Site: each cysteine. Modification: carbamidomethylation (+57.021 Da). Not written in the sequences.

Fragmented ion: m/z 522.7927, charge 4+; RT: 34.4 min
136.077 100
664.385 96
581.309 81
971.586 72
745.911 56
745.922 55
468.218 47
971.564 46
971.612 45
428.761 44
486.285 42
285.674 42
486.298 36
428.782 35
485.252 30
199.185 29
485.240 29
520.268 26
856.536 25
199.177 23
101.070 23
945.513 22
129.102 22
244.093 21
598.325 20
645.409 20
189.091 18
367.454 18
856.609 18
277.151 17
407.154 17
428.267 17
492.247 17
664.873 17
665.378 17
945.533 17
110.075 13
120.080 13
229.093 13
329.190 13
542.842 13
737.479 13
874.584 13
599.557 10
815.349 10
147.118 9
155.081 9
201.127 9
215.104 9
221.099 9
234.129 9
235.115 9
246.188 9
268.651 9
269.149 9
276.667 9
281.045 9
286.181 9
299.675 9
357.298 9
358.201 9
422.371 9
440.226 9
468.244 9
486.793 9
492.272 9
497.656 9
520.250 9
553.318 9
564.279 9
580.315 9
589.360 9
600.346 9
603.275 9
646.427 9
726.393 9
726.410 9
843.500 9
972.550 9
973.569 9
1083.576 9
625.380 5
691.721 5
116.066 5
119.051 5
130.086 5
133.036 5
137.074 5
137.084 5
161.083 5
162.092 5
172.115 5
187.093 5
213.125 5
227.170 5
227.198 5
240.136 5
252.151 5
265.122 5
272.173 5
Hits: {"QKNNIYGADIPHLQLHVK": "confident, 99%"}
Monoisotopic mass: 2087.1276 Da
Error: +6.7 ppm
Backbone bonds with an ion: 9 of 17
Observed mass: 2087.142 Da
Order not shown by the fragments: Q1-N4, G7-A8, P11-H12, L13-H16
Peak annotations: 147.118 (y1), 246.188 (y2), 737.479 (y6), 971.586 (y8), 486.298 (y8^2+), 542.842 (y9^2+), 600.346 (y10^2+), 664.385 (y12^2+), 745.911 (y13^2+), 485.252 (b4), 598.325 (b5), 299.675 (b5^2+), 129.102 (y1-H2O), 130.086 (y1-NH3), 971.564 (y17-H2O^2+), 240.136 (b2-NH3), 120.080 (b2-H2O^2+), 468.218 (b4-NH3), 234.129 (b4-H2O^2+), 580.315 (b5-H2O), 581.309 (b5-NH3), 101.070 (a1), 244.093 (int. GAD), 407.154 (int. YGAD), 589.360 (int. PHLQL), 726.410 (int. PHLQLH), 110.075 (Imm-H), 136.077 (Imm-Y), 486.793 (y8^2+ isotope)

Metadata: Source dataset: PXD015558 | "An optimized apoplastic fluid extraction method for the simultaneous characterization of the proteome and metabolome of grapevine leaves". Organism of origin: Vitis vinifera. Experimental condition: material: leaf apoplastic fluid; extract: apoplastic proteins, methanol/ammonium acetate precipitated, in-gel trypsin digest. The protease used was trypsin. Source instrument: TripleTOF 6600.